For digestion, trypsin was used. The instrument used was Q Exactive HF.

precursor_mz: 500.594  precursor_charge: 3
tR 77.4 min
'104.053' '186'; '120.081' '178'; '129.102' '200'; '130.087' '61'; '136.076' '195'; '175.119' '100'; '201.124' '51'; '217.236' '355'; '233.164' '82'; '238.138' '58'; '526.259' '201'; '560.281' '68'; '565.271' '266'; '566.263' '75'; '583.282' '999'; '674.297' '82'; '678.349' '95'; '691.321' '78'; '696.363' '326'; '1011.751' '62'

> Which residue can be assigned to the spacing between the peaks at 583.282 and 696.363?
With a residue mass of 113.084, leucine or isoleucine (L/I) matches the gap of 113.081.

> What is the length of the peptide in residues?
The peptide has 13 residues.

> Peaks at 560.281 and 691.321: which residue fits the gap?
Observed difference: 131.040. Matching residue: methionine (M). Residue mass: 131.040.

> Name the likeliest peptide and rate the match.
LFNQGMILGTSYR (0.99)

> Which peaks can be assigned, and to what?
583.28 → y5
696.36 → y6
565.27 → y5-18
526.26 → y4
136.08 → imm. Y
104.05 → imm. M
120.08 → imm. F
175.12 → y1
678.35 → y6-18
233.16 → a2
674.30 → b6-17
691.32 → b6
560.28 → b5